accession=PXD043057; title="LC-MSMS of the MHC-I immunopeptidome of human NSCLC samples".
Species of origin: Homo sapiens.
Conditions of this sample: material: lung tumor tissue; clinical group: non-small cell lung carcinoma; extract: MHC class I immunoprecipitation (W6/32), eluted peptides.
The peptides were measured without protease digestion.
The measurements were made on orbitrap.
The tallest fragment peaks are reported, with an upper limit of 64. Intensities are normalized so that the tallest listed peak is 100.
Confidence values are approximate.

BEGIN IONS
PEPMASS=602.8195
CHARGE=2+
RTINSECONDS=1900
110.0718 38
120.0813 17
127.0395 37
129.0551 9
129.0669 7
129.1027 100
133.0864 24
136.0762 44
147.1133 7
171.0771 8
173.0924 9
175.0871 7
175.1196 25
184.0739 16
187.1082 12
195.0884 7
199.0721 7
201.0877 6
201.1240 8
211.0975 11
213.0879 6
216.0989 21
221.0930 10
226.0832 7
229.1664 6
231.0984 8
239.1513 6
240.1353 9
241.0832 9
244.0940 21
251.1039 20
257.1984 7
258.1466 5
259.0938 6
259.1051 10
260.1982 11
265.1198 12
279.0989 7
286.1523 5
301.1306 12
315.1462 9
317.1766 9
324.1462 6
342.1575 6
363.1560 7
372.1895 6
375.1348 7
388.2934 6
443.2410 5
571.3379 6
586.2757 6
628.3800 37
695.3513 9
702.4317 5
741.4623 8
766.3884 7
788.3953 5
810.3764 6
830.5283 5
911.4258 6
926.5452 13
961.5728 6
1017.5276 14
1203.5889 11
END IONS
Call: DYGQIPKVER
Confidence in the match: high
PTMs: none
Molecular formula: C53H85N15O17
Backbone bonds with an ion: 4 of 9
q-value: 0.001
Protein match: Prolow-density lipoprotein receptor-related protein 1 (LRP1, Q07954)
Protein positions: 341-350
Protein's organism: Homo sapiens
Neutral mass: 1203.624 Da
Stretches of unproven order: D1-Y2, G3-Q4, P6-E9
Explained peaks: 136.0762 [imm(Y)] | 628.3800 [y5] | 175.1196 [y1] | 251.1039 [a2] | 926.5452 [y8] | 741.4623 [y6] | 279.0989 [b2] | 286.1523 [y2-H2O]
Further peaks fit a co-eluting peptide: NEMKWQKKI, charge 2, m/z 602.83; its peaks: 244.0940 [b2] | 260.1982 [y2] | 375.1348 [b3] | 388.2934 [y3] | 702.4317 [y5] | 830.5283 [y6] | 961.5728 [y7]